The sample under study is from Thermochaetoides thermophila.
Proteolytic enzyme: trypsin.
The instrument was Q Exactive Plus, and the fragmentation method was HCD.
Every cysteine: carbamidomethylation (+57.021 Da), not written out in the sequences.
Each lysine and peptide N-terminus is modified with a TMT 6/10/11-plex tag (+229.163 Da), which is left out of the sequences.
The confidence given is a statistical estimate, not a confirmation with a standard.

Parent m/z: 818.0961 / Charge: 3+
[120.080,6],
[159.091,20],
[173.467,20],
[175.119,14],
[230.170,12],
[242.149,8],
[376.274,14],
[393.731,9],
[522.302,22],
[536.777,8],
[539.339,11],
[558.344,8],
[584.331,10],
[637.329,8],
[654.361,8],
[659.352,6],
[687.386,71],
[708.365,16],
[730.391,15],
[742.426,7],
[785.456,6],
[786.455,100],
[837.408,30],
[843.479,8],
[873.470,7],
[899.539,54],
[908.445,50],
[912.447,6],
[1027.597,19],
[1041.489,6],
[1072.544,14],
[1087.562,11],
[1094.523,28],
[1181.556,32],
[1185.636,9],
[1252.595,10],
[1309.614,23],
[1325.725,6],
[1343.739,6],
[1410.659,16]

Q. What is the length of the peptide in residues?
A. The peptide has 17 residues.

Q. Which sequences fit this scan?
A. TVNDAINDLLIEEEDYK - 99%

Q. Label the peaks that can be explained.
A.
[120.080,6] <?>,
[159.091,20] <?>,
[173.467,20] <?>,
[175.119,14] <?>,
[230.170,12] <tag ion>,
[242.149,8] <?>,
[376.274,14] <y1>,
[393.731,9] <?>,
[522.302,22] <?>,
[536.777,8] <?>,
[539.339,11] <y2>,
[558.344,8] <?>,
[584.331,10] <?>,
[637.329,8] <y3-NH3>,
[654.361,8] <y3>,
[659.352,6] <b4>,
[687.386,71] <?>,
[708.365,16] <?>,
[730.391,15] <b5>,
[742.426,7] <?>,
[785.456,6] <?>,
[786.455,100] <?>,
[837.408,30] <?>,
[843.479,8] <b6>,
[873.470,7] <?>,
[899.539,54] <?>,
[908.445,50] <?>,
[912.447,6] <y5>,
[1027.597,19] <?>,
[1041.489,6] <y6>,
[1072.544,14] <b8>,
[1087.562,11] <?>,
[1094.523,28] <?>,
[1181.556,32] <?>,
[1185.636,9] <b9>,
[1252.595,10] <?>,
[1309.614,23] <?>,
[1325.725,6] <?>,
[1343.739,6] <?>,
[1410.659,16] <?>

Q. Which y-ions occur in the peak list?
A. y1, y2, y3, y5 and y6.

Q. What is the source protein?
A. Clathrin heavy chain (CTHT_0072960, G0SHQ1, Chaetomium thermophilum), residues 1470 to 1486.